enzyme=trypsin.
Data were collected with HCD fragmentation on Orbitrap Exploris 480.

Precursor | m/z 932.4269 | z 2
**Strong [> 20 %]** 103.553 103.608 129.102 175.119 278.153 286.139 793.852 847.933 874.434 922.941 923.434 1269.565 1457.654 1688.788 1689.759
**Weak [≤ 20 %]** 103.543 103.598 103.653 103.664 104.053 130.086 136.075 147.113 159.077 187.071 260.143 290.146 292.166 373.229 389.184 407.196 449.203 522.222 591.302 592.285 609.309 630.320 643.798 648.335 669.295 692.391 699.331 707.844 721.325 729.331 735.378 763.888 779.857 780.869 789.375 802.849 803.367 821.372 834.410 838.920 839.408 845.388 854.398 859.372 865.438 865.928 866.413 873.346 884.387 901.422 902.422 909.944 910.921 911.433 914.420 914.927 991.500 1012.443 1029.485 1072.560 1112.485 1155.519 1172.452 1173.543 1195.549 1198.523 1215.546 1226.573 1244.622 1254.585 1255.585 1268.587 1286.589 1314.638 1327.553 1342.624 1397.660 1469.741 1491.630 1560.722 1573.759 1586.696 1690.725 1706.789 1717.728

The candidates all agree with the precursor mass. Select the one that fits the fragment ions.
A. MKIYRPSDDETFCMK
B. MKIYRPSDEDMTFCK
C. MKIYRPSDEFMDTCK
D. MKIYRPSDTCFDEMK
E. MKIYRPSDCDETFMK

D, peptide MKIYRPSDTCFDEMK. Compare the matched b and y ions: 14 for A, 11 for B, 11 for C, 21 for D and 14 for E.

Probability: 0.99
Peaks accounted for: 104.053 imm. M; 129.102 y1-18; 130.086 y1-17; 136.075 imm. Y; 147.113 y1; 260.143 b2; 278.153 y2; 373.229 b3; 389.184 y3-18; 407.196 y3; 522.222 y4; 669.295 y5; 692.391 b5; 729.331 b12^2+; 793.852 b13^2+; 802.849 y13^2+; 859.372 b14^2+; 873.346 y7; 991.500 b8; 1172.452 y10; 1195.549 b10; 1314.638 a11; 1342.624 b11; 1457.654 b12; 1491.630 y12; 1586.696 b13; 1717.728 b14
Likely interfering peptide: DAVYKAWQYEYRDR, charge 2, m/z 931.94; its peaks: 175.119 y1; 187.071 b2; 286.139 b3; 290.146 y2; 449.203 b4; 609.309 y4; 648.335 b6; 834.410 b7; 901.422 y6; 1215.546 y8; 1254.585 b10; 1286.589 y9